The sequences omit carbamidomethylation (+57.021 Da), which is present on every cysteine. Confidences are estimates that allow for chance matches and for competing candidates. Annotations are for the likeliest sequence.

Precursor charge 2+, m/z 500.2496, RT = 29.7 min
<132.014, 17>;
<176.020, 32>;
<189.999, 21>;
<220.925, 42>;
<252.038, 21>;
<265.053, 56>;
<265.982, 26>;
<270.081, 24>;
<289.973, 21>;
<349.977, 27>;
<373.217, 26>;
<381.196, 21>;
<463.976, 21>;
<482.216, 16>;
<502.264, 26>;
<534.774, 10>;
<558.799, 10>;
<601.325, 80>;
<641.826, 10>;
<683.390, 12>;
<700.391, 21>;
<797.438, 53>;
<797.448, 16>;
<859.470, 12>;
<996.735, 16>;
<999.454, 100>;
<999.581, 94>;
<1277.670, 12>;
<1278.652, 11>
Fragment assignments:
* 373.217 = y3 +PTR
* 502.264 = y4 +E
* 601.325 = y5 +V
* 700.391 = y6 +V
* 797.448 = y7 +P
Proposed peptides:
- DSPVVEPTR	0.90
Mods: none
Matched intensity: 20%
Cleavages seen: 5 of 8
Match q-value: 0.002
Neutral mass: 998.485 Da

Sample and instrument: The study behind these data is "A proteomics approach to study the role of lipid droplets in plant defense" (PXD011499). Sample origin: Arabidopsis thaliana. The sample: material: leaf lipid droplets. Proteolysis was carried out with trypsin. Note that the instrument was TripleTOF 5600.